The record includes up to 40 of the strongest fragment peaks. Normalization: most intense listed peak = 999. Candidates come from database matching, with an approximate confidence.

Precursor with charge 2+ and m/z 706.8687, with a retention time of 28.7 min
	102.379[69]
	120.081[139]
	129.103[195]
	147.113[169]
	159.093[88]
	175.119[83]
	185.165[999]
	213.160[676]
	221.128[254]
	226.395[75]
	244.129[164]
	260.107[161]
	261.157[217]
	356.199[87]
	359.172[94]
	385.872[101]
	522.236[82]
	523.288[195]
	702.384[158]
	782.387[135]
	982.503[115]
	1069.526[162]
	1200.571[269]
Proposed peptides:
- IVMSTVC(cam)VYVNK, 0.99
Modifications: carbamidomethylation on C7; Formula: C62H105N15O18S2; Calculated monoisotopic mass: 1411.7203 Da; Source protein: Sex comb on midleg-like protein 2 (SCML2, Q9UQR0); Precursor neutral mass: 1411.723 Da; Order not shown by the fragments: I1-V2, T5-V6, C7-V8, Y9-V10
Assigned peaks: {"129.10": "y1-H2O", "147.11": "y1", "185.17": "a2", "213.16": "b2", "244.13": "y2-NH3", "260.11": "internal-VC(cam)", "261.16": "y2", "359.17": "internal-VC(cam)V", "522.24": "internal-VC(cam)VY", "523.29": "y4", "782.39": "y6", "982.50": "y8", "1069.53": "y9", "1200.57": "y10"}

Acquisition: Organism of origin: Homo sapiens. Sample details: strain: HEK293; material: cultured cells; genotype: expressing SELENON R189* nonsense variant (FLAG-tagged); treatment: sodium selenite; dose: 1 µM; extract: whole-cell lysate, gel-separated. Digestion: trypsin. Run on Q Exactive, fragmented with HCD.